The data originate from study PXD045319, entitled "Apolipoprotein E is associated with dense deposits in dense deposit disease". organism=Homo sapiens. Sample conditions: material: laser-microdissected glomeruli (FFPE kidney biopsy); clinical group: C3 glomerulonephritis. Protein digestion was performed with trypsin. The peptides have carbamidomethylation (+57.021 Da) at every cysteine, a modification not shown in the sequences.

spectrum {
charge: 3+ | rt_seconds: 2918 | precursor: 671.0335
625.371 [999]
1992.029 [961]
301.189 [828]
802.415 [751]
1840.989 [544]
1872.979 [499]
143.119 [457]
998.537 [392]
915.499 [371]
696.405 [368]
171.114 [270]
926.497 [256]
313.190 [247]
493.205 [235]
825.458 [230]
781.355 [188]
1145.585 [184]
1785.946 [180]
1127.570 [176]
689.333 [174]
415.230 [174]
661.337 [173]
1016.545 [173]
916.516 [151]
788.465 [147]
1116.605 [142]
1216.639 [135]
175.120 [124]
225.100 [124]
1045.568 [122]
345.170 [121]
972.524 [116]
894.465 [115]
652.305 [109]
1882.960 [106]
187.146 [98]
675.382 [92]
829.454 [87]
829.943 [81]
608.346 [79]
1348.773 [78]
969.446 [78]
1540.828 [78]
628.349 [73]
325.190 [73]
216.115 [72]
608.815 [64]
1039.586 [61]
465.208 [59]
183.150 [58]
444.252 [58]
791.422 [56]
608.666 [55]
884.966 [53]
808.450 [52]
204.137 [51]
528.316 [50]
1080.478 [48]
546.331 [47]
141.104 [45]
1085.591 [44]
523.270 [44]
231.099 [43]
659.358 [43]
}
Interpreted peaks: no assignments
Proposed sequence: unknown